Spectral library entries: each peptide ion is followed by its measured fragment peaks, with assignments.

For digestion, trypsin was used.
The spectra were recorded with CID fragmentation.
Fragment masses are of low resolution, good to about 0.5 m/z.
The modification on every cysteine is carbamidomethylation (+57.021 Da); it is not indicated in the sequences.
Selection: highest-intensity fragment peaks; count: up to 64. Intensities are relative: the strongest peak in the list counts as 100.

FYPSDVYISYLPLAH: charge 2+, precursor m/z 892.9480
<pre>
mz 1475.64; intensity 8; assignment y13 isotope
mz 1474.76; intensity 8; assignment y13
mz 1348.61; intensity 8; assignment b11
mz 1235.64; intensity 8; assignment b10
mz 1137.81; intensity 22
mz 1088.22; intensity 21
mz 1076.49; intensity 11; assignment y9
mz 1038.57; intensity 10
mz 1033.67; intensity 9
mz 1031.49; intensity 13
mz 1001.91; intensity 7
mz 985.40; intensity 12; assignment b8
mz 975.50; intensity 6
mz 965.36; intensity 12
mz 941.10; intensity 7
mz 929.48; intensity 7
mz 925.40; intensity 9
mz 915.44; intensity 7
mz 913.43; intensity 9; assignment y8
mz 883.56; intensity 14
mz 880.74; intensity 17
mz 878.46; intensity 10
mz 875.28; intensity 31
mz 874.27; intensity 14
mz 873.33; intensity 13
mz 872.35; intensity 8; assignment b7
mz 868.54; intensity 6
mz 866.49; intensity 19
mz 865.65; intensity 9
mz 865.03; intensity 8
mz 860.53; intensity 9
mz 859.49; intensity 17
mz 858.49; intensity 12
mz 857.55; intensity 16
mz 854.53; intensity 7
mz 853.54; intensity 10
mz 852.53; intensity 9
mz 848.52; intensity 7
mz 847.60; intensity 7
mz 844.46; intensity 8; assignment a7
mz 842.35; intensity 9
mz 840.31; intensity 8
mz 839.43; intensity 11
mz 837.91; intensity 8
mz 835.47; intensity 7
mz 834.77; intensity 6
mz 826.02; intensity 8
mz 823.47; intensity 11
mz 816.38; intensity 10
mz 815.30; intensity 8
mz 811.18; intensity 11
mz 801.50; intensity 13; assignment y7 isotope
mz 800.46; intensity 21; assignment y7
mz 793.37; intensity 9
mz 792.56; intensity 13
mz 774.14; intensity 7
mz 772.73; intensity 7
mz 749.56; intensity 6
mz 748.52; intensity 13
mz 739.11; intensity 7
mz 737.97; intensity 100; assignment y13²⁺
mz 713.29; intensity 10; assignment y6
mz 502.23; intensity 8
mz 437.26; intensity 14; assignment y4
</pre>
ID confidence: 0.99

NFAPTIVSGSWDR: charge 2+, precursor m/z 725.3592
<pre>
mz 1189.52; intensity 9; assignment y11 isotope
mz 1188.54; intensity 19; assignment y11
mz 1118.57; intensity 32; assignment y10 isotope
mz 1117.52; intensity 100; assignment y10
mz 1014.09; intensity 14
mz 999.46; intensity 6
mz 952.61; intensity 7
mz 937.59; intensity 6
mz 884.53; intensity 7
mz 856.12; intensity 9
mz 840.53; intensity 6
mz 836.25; intensity 11
mz 830.35; intensity 11; assignment b8
mz 827.37; intensity 7
mz 807.30; intensity 6; assignment y7 isotope
mz 806.49; intensity 19; assignment y7
mz 716.91; intensity 34
mz 716.13; intensity 40; assignment precursor-H2O²⁺
mz 714.61; intensity 11
mz 713.48; intensity 33
mz 709.71; intensity 15
mz 708.42; intensity 26; assignment y6 isotope
mz 707.30; intensity 75; assignment y6
mz 704.82; intensity 12
mz 701.61; intensity 6
mz 698.91; intensity 19
mz 698.06; intensity 10
mz 695.24; intensity 12
mz 693.95; intensity 6
mz 692.97; intensity 7
mz 690.92; intensity 27
mz 689.98; intensity 59
mz 685.22; intensity 7
mz 684.22; intensity 13
mz 681.99; intensity 6
mz 680.10; intensity 7
mz 676.82; intensity 8
mz 676.05; intensity 9
mz 667.99; intensity 7
mz 664.30; intensity 7
mz 658.23; intensity 6
mz 650.21; intensity 8
mz 647.42; intensity 6
mz 646.18; intensity 6
mz 644.14; intensity 8
mz 642.96; intensity 8
mz 639.29; intensity 6
mz 633.93; intensity 6
mz 633.13; intensity 6
mz 628.21; intensity 7
mz 620.30; intensity 23; assignment y5
mz 619.15; intensity 8
mz 613.14; intensity 6
mz 600.24; intensity 6
mz 594.92; intensity 33; assignment y11²⁺
mz 593.28; intensity 7
mz 563.24; intensity 9; assignment y4
mz 560.33; intensity 9
mz 559.32; intensity 11; assignment y10²⁺
mz 463.29; intensity 7
mz 462.24; intensity 6
mz 333.09; intensity 22; assignment b3
mz 262.08; intensity 12; assignment b2
mz 245.08; intensity 6; assignment b2-NH3
</pre>
ID confidence: 0.99

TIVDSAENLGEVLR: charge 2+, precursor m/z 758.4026
<pre>
mz 1341.71; intensity 24; assignment b13
mz 1301.69; intensity 9; assignment y12
mz 1228.54; intensity 9; assignment b12
mz 1203.66; intensity 7; assignment y11 isotope
mz 1202.57; intensity 22; assignment y11
mz 1087.52; intensity 11; assignment y10
mz 1051.14; intensity 8
mz 1022.56; intensity 32
mz 1015.98; intensity 27
mz 1013.63; intensity 8
mz 1007.45; intensity 8
mz 1001.40; intensity 7
mz 1000.50; intensity 15; assignment y9 or b10
mz 984.42; intensity 7
mz 943.53; intensity 17; assignment b9
mz 929.49; intensity 18; assignment y8
mz 926.44; intensity 6; assignment b9-NH3
mz 901.55; intensity 13
mz 869.01; intensity 100
mz 867.04; intensity 8
mz 859.89; intensity 16
mz 855.08; intensity 7
mz 830.43; intensity 27; assignment b8
mz 827.74; intensity 8
mz 801.47; intensity 7; assignment y7 isotope
mz 800.49; intensity 11; assignment y7
mz 787.64; intensity 13
mz 749.88; intensity 26
mz 749.11; intensity 21
mz 746.40; intensity 9
mz 742.12; intensity 10
mz 741.00; intensity 15
mz 740.05; intensity 24
mz 737.46; intensity 12
mz 732.16; intensity 7
mz 731.45; intensity 21
mz 723.55; intensity 41
mz 722.64; intensity 7
mz 719.57; intensity 7
mz 717.51; intensity 10
mz 716.21; intensity 8; assignment b7
mz 713.40; intensity 8
mz 707.04; intensity 10
mz 702.32; intensity 36
mz 697.08; intensity 7
mz 692.21; intensity 9
mz 687.69; intensity 13
mz 686.38; intensity 15; assignment y6
mz 678.80; intensity 9
mz 677.68; intensity 14
mz 671.40; intensity 8
mz 665.57; intensity 8
mz 654.29; intensity 14
mz 651.55; intensity 51; assignment y12²⁺
mz 650.41; intensity 7
mz 648.79; intensity 6
mz 642.47; intensity 7; assignment y12-H2O²⁺
mz 614.01; intensity 6
mz 573.28; intensity 31; assignment y5
mz 557.46; intensity 9
mz 540.16; intensity 6
mz 539.29; intensity 73
mz 516.33; intensity 14; assignment y4 or b5
mz 387.18; intensity 12; assignment y3
</pre>
ID confidence: 0.99